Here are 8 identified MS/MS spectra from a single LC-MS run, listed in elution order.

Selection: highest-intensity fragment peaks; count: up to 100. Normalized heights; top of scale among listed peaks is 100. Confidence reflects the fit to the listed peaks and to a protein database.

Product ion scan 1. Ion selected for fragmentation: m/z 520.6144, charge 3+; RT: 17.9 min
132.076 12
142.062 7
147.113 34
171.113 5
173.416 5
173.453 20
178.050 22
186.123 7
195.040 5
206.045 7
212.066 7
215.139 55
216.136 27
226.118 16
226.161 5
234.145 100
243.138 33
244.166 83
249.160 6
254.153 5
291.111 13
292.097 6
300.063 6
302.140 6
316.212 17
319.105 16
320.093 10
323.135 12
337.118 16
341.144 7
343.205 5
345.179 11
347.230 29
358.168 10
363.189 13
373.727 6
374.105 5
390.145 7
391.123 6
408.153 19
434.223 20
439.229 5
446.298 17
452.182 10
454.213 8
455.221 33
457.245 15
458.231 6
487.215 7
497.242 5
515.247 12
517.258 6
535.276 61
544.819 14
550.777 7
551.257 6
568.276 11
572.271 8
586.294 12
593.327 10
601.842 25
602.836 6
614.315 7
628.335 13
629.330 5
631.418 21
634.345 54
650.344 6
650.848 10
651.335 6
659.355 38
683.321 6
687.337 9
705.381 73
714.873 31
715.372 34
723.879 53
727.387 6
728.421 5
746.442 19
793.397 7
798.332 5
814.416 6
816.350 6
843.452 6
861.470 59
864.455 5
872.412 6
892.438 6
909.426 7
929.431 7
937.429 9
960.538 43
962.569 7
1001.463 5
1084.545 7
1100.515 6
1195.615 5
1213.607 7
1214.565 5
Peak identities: y1 +K = 147.113 | y2 +S = 234.145 | y3 +I = 347.230 | y4 +V = 446.298 | y6 +GK = 631.418 | y6++ = 316.212 | y7 +D = 746.442 | y7++ = 373.727 | y8 +D = 861.470 | y9 +V = 960.538 | y10++ +K = 544.819 | y11++ +N = 601.842 | y12++ +D = 659.355 | y13++ +E = 723.879 | b8 = 929.431 | b11 +GKV = 1213.607 | y2-H2O = 216.136 | y8-H2O = 843.452 | y11-NH3++ = 593.327 | y12-H2O++ = 650.344 | y12-NH3++ = 650.848 | y13-H2O++ = 714.873 | a2 = 215.139 | internal-GK = 186.123 | internal-EDNK = 487.215 | y13-H2O++ iso1 = 715.372
Top hit: IEDNKVDDGKVISK
Confidence: 99%
Other contenders: none in contention

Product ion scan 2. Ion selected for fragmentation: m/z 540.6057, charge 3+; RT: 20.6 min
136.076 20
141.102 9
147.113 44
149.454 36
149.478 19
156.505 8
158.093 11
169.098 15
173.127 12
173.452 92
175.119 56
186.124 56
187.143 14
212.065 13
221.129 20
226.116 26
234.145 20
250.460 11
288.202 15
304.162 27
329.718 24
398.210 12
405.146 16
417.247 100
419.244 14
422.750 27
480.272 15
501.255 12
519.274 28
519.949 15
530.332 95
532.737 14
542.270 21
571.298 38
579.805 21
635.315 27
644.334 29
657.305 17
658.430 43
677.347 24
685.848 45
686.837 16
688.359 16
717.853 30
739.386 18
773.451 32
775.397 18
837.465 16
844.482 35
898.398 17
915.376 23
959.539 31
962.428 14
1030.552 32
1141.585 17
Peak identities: y1 +R = 175.119 | y2 +E = 304.162 | y3 +L = 417.247 | y4 +I = 530.332 | y5 +K = 658.430 | y5++ = 329.718 | y6 +D = 773.451 | y7 +A = 844.482 | y7++ = 422.750 | y9 +AD = 1030.552 | y10++ +Q = 579.805 | y11++ +E = 644.334 | y12++ +M(+15.99) = 717.853 | b2 +GK = 186.124 | y1-NH3 = 158.093 | y10-NH3 = 1141.585 | y10-NH3++ = 571.298 | y12-CH4SO++ = 685.848 | b2-NH3 = 169.098 | b9-CH4SO = 898.398 | p-CH4SO+++ = 519.274 | internal-M(+15.99)EQ = 405.146
Top hit: GKM(+15.99)EQADADKILER
Confidence: 99%
Other contenders: none in contention

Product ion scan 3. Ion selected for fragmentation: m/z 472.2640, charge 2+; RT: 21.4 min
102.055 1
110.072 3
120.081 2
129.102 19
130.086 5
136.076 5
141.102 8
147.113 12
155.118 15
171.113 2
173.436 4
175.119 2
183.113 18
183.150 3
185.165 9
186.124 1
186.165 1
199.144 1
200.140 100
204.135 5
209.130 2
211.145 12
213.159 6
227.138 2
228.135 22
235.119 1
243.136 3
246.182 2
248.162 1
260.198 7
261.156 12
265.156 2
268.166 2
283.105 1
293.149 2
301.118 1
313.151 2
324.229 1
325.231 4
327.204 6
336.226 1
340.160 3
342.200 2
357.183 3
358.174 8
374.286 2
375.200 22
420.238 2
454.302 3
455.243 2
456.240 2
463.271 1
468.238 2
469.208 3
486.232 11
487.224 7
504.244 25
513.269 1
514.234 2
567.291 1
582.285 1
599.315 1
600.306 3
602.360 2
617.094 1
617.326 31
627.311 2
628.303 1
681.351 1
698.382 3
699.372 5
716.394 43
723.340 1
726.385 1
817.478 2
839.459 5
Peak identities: y1 +K = 147.113 | y2 +G = 204.135 | y3 +G = 261.156 | y4 +N = 375.200 | y5 +E = 504.244 | y6 +I = 617.326 | y7 +V = 716.394 | b2 +NI = 228.135 | b3 +V = 327.204 | y1-H2O = 129.102 | y1-NH3 = 130.086 | y2-H2O = 186.124 | y4-NH3 = 358.174 | y5-H2O = 486.232 | y6-H2O = 599.315 | y6-NH3 = 600.306 | y7-H2O = 698.382 | y7-NH3 = 699.372 | a2 = 200.140 | internal-IV-CO = 185.165 | internal-IV = 213.159 | internal-IE = 243.136 | internal-VIE = 342.200 | imm. E = 102.055
Top hit: NIVIENGGK
Confidence: 99%
Other contenders: none in contention

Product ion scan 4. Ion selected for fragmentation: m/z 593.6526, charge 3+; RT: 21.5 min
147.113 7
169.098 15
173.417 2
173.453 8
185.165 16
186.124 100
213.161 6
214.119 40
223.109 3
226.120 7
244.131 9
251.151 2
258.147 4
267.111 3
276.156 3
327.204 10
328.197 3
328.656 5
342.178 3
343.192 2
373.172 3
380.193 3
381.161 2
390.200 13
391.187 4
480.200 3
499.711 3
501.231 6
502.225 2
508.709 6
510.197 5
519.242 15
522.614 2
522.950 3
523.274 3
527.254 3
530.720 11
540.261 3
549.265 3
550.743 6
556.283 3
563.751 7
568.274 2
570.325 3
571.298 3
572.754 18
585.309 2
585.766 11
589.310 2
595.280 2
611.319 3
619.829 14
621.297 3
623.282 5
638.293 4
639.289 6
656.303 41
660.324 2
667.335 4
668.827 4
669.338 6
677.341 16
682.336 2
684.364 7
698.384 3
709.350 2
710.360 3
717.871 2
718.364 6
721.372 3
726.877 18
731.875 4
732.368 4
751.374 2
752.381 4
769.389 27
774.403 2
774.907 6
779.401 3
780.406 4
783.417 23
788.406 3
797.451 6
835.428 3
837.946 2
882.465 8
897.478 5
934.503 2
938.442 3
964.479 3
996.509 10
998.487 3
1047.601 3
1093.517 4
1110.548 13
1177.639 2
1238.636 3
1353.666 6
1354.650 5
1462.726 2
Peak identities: y1 +K = 147.113 | y2 +E = 276.156 | y3 +N = 390.200 | y4 +E = 519.242 | y5 +H = 656.303 | y5++ = 328.656 | y6 +I = 769.389 | y7 +I = 882.465 | y8 +N = 996.509 | y9 +N = 1110.548 | y10 +K = 1238.636 | y10++ = 619.829 | y11 +D = 1353.666 | y11++ = 677.341 | y12++ +V = 726.877 | y13++ +I = 783.417 | y13+++ = 522.614 | b2 +NV = 214.119 | b3 +I = 327.204 | b8 = 897.478 | y2-H2O = 258.147 | y3-NH3 = 373.172 | y4-H2O = 501.231 | y5-H2O = 638.293 | y6-H2O = 751.374 | y9-NH3 = 1093.517 | y10-NH3++ = 611.319 | y11-NH3++ = 668.827 | y12-H2O++ = 717.871 | y12-NH3++ = 718.364 | y13-H2O++ = 774.403 | y13-NH3++ = 774.907 | a2 = 186.124 | internal-VI-CO = 185.165 | internal-VI = 213.161 | internal-DK = 244.131 | internal-IH = 251.151 | internal-HE = 267.111 | internal-NNI = 342.178 | internal-IHE = 380.193 | internal-HENE = 510.197 | y13+++ iso1 = 522.950
Top hit: NVIVDKNNIIHENEK
Confidence: 99%
Other contenders: none in contention

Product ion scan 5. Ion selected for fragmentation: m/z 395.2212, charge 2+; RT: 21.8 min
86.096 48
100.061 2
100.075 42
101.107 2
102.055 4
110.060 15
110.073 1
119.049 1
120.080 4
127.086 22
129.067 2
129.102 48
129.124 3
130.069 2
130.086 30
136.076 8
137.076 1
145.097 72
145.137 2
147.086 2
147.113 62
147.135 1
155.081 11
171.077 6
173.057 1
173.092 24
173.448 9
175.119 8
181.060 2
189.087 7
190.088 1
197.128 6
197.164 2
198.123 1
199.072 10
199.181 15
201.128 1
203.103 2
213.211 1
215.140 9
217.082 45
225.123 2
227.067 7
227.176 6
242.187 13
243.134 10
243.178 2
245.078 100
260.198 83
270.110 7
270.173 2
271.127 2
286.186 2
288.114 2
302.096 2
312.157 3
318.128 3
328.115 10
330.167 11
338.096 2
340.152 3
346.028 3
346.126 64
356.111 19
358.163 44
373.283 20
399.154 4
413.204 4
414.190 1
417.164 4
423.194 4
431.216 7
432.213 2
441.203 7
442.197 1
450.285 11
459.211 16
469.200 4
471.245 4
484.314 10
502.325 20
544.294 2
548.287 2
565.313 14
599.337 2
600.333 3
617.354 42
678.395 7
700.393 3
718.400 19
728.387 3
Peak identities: y1 +K = 147.113 | y2 +L = 260.198 | y3 +I = 373.283 | y4 +E = 502.325 | y5 +D = 617.354 | y6 +T = 718.400 | b2 +AT = 173.092 | b4 +DE = 417.164 | y1-H2O = 129.102 | y1-NH3 = 130.086 | y2-H2O = 242.187 | y4-H2O = 484.314 | y5-H2O = 599.337 | y5-NH3 = 600.333 | y6-H2O = 700.393 | b2-H2O = 155.081 | b3-H2O = 270.110 | b4-H2O = 399.154 | a2 = 145.097 | internal-TD-CO = 189.087 | internal-TD-H2O = 199.072 | internal-IL-CO = 199.181 | internal-EI-CO = 215.140 | internal-TD = 217.082 | internal-EI-H2O = 225.123 | internal-DE-H2O = 227.067 | internal-IL = 227.176 | internal-EI = 243.134 | internal-DE = 245.078 | internal-TDE-H2O = 328.115 | internal-DEI-H2O = 340.152 | internal-TDE = 346.126 | internal-DEI = 358.163 | internal-TDEI = 459.211 | internal-DEIL = 471.245 | imm. L/I = 86.096 | imm. K = 101.107 | imm. E = 102.055 | internal-TD-CO iso1 = 190.088
Top hit: ATDEILK
Confidence: 99%
Other contenders: none in contention

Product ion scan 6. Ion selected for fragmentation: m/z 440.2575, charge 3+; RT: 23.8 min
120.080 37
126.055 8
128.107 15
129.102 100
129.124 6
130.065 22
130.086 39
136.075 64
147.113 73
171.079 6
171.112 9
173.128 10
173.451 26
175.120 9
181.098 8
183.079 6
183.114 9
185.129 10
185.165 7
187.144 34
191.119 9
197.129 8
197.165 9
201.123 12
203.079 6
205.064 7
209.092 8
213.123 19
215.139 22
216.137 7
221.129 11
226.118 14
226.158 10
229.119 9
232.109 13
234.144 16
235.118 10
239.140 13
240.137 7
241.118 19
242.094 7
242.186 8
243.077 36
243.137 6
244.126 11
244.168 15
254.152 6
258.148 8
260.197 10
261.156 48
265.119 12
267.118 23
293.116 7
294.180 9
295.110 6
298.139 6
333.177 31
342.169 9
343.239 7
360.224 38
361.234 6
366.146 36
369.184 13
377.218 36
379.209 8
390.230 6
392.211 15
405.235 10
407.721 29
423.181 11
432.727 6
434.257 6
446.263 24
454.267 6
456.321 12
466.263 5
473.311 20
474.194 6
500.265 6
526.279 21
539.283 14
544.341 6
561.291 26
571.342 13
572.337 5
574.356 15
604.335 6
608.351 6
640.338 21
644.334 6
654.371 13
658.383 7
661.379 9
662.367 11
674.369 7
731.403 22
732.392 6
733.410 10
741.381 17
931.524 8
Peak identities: y1 +K = 147.113 | y2 +N = 261.156 | y3 +V = 360.224 | y4 +L = 473.311 | y5 +T = 574.356 | y6 +S = 661.379 | y10++ = 539.283 | b2 +KI = 242.186 | b3 +T = 343.239 | b4 +I = 456.321 | b5 +D = 571.342 | b6 +S = 658.383 | y1-H2O = 129.102 | y1-NH3 = 130.086 | y2-NH3 = 244.126 | y7-NH3 = 731.403 | p-H2O+++ = 434.257
Top hit: KITIDSSTLVNK
Confidence: 99%
Other contenders: none in contention
Likely co-fragmented peptide: M(+15.99)GLDIGEK/2 at m/z 439.72, with b2 = 205.064 | y3 = 333.177 | y4 = 446.263 | y5 = 561.291 | y6 = 674.369

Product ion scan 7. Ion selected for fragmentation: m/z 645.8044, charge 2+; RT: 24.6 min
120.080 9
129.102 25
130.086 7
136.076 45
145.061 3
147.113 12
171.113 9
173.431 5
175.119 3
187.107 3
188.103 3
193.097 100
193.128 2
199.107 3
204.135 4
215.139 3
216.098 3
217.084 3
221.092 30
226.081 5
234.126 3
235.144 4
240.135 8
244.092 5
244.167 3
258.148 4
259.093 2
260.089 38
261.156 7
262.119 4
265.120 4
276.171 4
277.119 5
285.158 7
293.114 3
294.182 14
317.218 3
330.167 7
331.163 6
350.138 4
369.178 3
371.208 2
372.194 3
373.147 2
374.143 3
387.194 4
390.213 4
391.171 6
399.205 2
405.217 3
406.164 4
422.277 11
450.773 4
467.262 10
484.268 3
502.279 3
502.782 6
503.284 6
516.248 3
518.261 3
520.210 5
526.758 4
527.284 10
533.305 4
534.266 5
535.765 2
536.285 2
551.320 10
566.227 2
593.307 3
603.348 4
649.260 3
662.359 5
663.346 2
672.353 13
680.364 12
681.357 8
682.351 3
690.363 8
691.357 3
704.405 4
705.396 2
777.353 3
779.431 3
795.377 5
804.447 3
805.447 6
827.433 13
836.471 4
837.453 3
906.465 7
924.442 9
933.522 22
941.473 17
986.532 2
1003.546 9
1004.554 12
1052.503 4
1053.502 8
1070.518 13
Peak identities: y1 +K = 147.113 | y2 +F = 294.182 | y3 +K = 422.277 | y4 +E = 551.320 | y5 +E = 680.364 | y6 +F = 827.433 | y7 +N = 941.473 | y8 +E = 1070.518 | y8++ = 535.765 | b2 +GY = 221.092 | b3 +E = 350.138 | y1-H2O = 129.102 | y1-NH3 = 130.086 | y2-H2O = 276.171 | y4-H2O = 533.305 | y5-H2O = 662.359 | y6-H2O++ = 405.217 | y7-NH3 = 924.442 | y8-H2O = 1052.503 | y8-H2O++ = 526.758 | a2 = 193.097 | internal-EN-CO = 216.098 | internal-EN-H2O = 226.081 | internal-NF-CO = 234.126 | internal-EK-H2O = 240.135 | internal-EN = 244.092 | internal-EK = 258.148 | internal-EE = 259.093 | internal-NF = 262.119 | internal-YE-CO = 265.120 | internal-FE = 277.119 | internal-YE = 293.114 | internal-FEE = 406.164 | imm. F = 120.080 | imm. Y = 136.076
Top hit: GYENFEEKFK
Confidence: 99%
Other contenders: none in contention

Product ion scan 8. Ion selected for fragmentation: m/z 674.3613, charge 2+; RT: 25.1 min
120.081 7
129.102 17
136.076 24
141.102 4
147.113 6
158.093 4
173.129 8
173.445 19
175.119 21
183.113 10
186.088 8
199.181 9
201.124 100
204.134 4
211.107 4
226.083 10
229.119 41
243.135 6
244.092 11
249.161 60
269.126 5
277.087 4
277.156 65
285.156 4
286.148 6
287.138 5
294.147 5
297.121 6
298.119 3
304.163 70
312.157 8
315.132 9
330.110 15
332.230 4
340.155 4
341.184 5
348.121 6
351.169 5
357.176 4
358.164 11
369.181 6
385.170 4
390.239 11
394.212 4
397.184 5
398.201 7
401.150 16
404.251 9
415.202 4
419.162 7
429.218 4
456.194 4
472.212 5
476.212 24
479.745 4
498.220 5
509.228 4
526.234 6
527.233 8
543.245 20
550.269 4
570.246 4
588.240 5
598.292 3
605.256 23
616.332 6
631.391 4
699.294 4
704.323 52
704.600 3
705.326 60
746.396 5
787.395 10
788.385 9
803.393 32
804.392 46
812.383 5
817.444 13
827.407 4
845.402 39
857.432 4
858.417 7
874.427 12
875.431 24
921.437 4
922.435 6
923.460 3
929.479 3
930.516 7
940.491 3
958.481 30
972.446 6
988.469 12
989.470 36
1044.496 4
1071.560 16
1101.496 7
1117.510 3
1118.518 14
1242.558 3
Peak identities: y1 +K = 147.113 | y3 +KE = 404.251 | y5 +PD = 616.332 | y7 +DG = 788.385 | y8 +G = 845.402 | y9 +I = 958.481 | y9++ = 479.745 | y10 +I = 1071.560 | b2 +LY = 277.156 | b3 +I = 390.239 | y1-H2O = 129.102 | a2 = 249.161 | internal-PDK = 341.184 | internal-GPDK = 398.201 | imm. Y = 136.076
Top hit: LYIIGDGPDKEK
Confidence: 99%
Other contenders: none in contention
Likely co-fragmented peptide: DLENAVVEGDER/2 at m/z 673.32, with y1 = 175.119 | b2 = 229.119 | y2 = 304.163 | b3 = 358.164 | y4 = 476.212 | b5 = 543.245 | y5 = 605.256 | y6 = 704.323 | y7 = 803.393 | y8 = 874.427 | y9 = 988.469 | y10 = 1117.510

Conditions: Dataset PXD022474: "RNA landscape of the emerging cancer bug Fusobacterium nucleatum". Derived from Fusobacterium nucleatum subsp. nucleatum ATCC 23726. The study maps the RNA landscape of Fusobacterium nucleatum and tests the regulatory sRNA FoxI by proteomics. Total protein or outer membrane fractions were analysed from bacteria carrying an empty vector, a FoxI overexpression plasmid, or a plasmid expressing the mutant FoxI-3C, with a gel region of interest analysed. Protein digestion was performed with trypsin. The mass spectrometer used was Orbitrap Fusion, with HCD as the fragmentation method.